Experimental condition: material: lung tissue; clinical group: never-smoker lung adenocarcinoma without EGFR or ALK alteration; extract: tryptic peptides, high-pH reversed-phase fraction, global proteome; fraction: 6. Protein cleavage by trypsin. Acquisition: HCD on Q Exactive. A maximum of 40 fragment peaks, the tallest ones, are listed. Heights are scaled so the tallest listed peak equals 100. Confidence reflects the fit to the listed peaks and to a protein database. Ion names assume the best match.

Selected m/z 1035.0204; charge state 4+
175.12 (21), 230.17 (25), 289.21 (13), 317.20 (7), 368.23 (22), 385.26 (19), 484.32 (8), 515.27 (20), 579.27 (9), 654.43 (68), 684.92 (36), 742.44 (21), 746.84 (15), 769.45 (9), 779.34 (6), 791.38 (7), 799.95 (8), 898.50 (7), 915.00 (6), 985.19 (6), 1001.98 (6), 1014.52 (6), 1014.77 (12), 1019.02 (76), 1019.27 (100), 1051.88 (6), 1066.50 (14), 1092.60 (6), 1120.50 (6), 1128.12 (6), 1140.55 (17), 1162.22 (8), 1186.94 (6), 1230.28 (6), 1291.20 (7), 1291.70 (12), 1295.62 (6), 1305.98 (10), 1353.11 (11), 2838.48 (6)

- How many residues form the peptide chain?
  The peptide has 32 residues.

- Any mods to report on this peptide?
  Reportable modification: yes; a TMT 6/10/11-plex tag on the N-terminus, oxidation on M2 and a TMT 6/10/11-plex tag on K24.

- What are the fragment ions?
  175.12 [y(1)]; 230.17 [intact tag]; 289.21 [a(1)]; 317.20 [b(1)]; 368.23 [y(3)-NH3]; 385.26 [y(3)]; 484.32 [y(4)]; 515.27 [b(3)-CH4SO]; 579.27 [b(3)]; 654.43 [y(6)]; 684.92 [y(10)(2+)]; 742.44 [y(11)(2+)]; 769.45 [y(7)]; 791.38 [b(5)-CH4SO]; 799.95 [y(12)(2+)]; 898.50 [y(8)]; 915.00 [y(14)(2+)]; 985.19 [y(24)(3+)]; 1019.02 [prec-CH4SO(4+)]; 1019.27 [prec-CH4SO(4+) isotope]; 1051.88 [y(26)(3+)]; 1092.60 [y(17)(2+)]; 1120.50 [b(8)-CH4SO]; 1128.12 [y(18)(2+)]; 1186.94 [y(29)(3+)]; 1291.20 [y(21)(2+)]; 1291.70 [y(21)(2+) isotope]

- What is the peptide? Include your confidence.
  1) [TMT6plex]-SM[Oxidation]DFEEAERSEPTQALELTEDDIK[TMT6plex]EDGIVPLR, 99%